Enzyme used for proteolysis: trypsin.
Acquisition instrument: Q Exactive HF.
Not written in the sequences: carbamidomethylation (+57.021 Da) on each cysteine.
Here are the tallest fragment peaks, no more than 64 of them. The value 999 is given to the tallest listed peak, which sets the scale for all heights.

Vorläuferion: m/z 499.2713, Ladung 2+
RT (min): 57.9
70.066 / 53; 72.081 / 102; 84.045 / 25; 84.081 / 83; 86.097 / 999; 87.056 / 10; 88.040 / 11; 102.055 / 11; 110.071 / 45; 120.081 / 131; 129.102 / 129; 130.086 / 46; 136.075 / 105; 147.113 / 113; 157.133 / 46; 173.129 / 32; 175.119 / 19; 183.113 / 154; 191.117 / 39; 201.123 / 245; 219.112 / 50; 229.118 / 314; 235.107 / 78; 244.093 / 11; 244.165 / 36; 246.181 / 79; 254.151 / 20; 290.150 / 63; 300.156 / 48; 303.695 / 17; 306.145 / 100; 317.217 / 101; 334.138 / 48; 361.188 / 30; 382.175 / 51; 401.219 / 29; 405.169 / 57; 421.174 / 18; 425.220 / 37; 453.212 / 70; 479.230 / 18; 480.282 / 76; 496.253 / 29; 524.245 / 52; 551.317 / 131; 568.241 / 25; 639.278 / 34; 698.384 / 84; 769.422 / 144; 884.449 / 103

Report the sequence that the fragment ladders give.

Given a precursor m/z of 499.2713 and a charge of 2+, the neutral mass equals 996.528 Da.

y series read C-terminus first; origin at water plus a proton (19.018):
y1 147.113: +128.095 = K
y2 246.181: +99.068 = V
y3 317.217: +71.036 = A
y4 480.282: +163.065 = Y
y5 551.317: +71.035 = A
y6 698.384: +147.067 = F
y7 769.422: +71.038 = A
y8 884.449: +115.027 = D
Step from the final y ion to the whole peptide (MH+): 113.09 = L/I

The b series is read from the N-terminus and starts from a proton (1.007):
b2 229.118: +228.111 = a mass that would fit D + L/I, or E + V, or M + P
b3 300.156: +71.038 = A

Result: LDAFAYAVK, 996.528 Da (calculated). The mass differences alone cannot distinguish L from I.

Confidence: high
Peaks accounted for: immonium V (72.08), immonium K-NH3 (84.08), immonium L/I (86.10), immonium D (88.04), immonium F (120.08), y1-H2O (129.10), y1-NH3 (130.09), immonium Y (136.08), y1 (147.11), int AF-CO (191.12), a2 (201.12), int AF (219.11), b2 (229.12), int AY (235.11), y2 (246.18), int AFA (290.15), b3 (300.16), int AYA (306.15), y3 (317.22), int DAF (334.14), int FAY (382.18), int AFAY (453.21), y4 (480.28), y5 (551.32), y6 (698.38), y7 (769.42), y8 (884.45)